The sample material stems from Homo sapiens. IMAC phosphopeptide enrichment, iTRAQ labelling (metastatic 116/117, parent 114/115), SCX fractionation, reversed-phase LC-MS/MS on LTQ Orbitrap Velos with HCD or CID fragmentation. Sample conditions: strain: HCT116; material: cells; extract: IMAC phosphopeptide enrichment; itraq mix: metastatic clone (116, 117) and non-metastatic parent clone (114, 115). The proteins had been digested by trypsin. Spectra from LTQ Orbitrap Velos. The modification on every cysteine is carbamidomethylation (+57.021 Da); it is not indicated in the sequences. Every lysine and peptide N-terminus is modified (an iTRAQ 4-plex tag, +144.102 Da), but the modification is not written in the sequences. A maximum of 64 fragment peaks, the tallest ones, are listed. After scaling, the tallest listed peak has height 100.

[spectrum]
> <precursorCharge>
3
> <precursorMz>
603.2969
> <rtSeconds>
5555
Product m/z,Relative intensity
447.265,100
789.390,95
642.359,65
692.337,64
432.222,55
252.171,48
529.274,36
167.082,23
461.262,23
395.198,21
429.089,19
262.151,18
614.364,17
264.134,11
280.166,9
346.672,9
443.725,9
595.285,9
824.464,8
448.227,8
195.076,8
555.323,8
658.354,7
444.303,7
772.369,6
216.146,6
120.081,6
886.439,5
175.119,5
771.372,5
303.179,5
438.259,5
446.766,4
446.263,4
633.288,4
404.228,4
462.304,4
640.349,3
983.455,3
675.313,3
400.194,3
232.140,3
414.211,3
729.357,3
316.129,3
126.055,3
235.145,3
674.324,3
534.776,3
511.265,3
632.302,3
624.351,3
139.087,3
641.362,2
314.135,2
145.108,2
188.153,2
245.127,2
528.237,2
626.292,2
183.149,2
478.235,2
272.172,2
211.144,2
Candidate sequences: {"ASEPLLS(ph)PPPFGESR": "very high"}
Modified residues: phosphorylation on S7 | Error: +0.7 ppm | Matched intensity: 59% | Backbone bonds with an ion: 11 of 14 | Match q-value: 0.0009
Fragment ions: immonium F = 120.08, cleaved tag = 145.11, y1 = 175.12, int. PL-CO = 183.15, a1 = 188.15, int. PL = 211.14, b1 = 216.15, y2-NH3 = 245.13, y2 = 262.15, b2 = 303.18, int. SEP = 314.14, y6 2+ = 346.67, y7 2+ = 395.20, a3 = 404.23, b3-H2O = 414.21, b3 = 432.22, y8 2+ = 443.73, y9-H3PO4 2+ = 478.24, b4-H2O = 511.27, b4 = 529.27, y10-H3PO4 2+ = 534.78, y5 = 595.29, a5 = 614.36, b5-H2O = 624.35, b5 = 642.36, y6-H2O = 674.32, y6-NH3 = 675.31, y6 = 692.34, y7-H2O = 771.37, y7-NH3 = 772.37, y7 = 789.39, b7-H3PO4 = 824.46, y8 = 886.44